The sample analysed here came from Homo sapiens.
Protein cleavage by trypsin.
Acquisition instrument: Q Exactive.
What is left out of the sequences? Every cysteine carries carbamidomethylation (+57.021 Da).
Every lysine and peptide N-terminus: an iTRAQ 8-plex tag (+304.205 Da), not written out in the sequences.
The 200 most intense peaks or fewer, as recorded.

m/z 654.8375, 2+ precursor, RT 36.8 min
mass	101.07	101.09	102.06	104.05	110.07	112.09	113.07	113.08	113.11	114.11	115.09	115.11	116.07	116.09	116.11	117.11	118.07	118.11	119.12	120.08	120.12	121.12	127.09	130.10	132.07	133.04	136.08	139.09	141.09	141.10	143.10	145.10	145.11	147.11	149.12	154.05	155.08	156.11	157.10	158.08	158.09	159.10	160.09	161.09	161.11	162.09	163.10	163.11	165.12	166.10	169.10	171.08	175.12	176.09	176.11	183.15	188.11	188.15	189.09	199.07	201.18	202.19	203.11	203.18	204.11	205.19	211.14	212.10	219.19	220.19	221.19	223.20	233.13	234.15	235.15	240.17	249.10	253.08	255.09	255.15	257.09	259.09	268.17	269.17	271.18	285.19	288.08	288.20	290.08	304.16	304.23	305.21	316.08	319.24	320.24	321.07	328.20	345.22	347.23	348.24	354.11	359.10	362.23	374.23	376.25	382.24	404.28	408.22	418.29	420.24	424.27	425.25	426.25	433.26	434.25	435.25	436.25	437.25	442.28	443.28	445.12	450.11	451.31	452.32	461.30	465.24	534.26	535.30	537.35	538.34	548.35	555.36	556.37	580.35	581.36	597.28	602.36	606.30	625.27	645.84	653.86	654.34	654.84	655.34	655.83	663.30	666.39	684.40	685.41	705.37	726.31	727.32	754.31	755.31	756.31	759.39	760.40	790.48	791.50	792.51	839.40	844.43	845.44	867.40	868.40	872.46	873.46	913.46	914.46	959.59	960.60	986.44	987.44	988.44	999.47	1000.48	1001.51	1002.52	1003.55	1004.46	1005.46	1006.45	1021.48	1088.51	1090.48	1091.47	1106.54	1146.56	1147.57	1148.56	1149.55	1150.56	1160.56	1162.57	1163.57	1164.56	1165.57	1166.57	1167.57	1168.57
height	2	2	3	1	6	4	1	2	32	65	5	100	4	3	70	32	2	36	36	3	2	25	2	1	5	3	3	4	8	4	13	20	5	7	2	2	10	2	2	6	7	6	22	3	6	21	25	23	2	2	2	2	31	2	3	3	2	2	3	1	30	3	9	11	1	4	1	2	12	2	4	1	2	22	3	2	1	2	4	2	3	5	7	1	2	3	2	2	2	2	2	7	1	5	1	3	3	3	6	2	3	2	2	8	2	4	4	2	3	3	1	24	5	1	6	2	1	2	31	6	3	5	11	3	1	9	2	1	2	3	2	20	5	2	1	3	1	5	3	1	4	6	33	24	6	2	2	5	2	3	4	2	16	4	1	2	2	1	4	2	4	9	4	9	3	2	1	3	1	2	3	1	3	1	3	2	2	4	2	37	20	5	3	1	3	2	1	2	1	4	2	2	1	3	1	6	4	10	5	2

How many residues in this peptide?
8 amino acid residues.

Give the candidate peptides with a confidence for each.
1. CCELPGLR | 0.99

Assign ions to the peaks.
102.06: imm. E; 112.09: imm. R-NH3; 113.11: reporter; 114.11: reporter; 115.11: reporter; 116.11: reporter; 117.11: reporter; 118.11: reporter; 119.12: reporter; 120.12: reporter; 121.12: reporter; 133.04: imm. C(cam); 158.09: y1-NH3; 175.12: y1; 268.17: int. LPG; 269.17: int. LPG iso1; 271.18: y2-NH3; 288.20: y2; 328.20: y3-NH3; 345.22: y3; 424.27: y4-H2O; 425.25: y4-NH3; 426.25: y4-NH3 iso1; 437.25: a1; 442.28: y4; 443.28: y4 iso1; 465.24: b1; 538.34: y5-NH3; 555.36: y5; 556.37: y5 iso1; 597.28: a2; 625.27: b2; 645.84: p-H2O++; 654.84: p++; 655.34: p++ iso1; 666.39: y6-H2O; 684.40: y6; 685.41: y6 iso1; 726.31: a3; 727.32: a3 iso1; 754.31: b3; 755.31: b3 iso1; 839.40: a4; 844.43: y7; 845.44: y7 iso1; 867.40: b4; 868.40: b4 iso1; 1021.48: b6

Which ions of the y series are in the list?
y1, y2, y3, y4, y5, y6 and y7.

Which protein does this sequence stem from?
Collagen alpha-1(XIV) chain (COL14A1, Q05707), residues 1432 to 1439.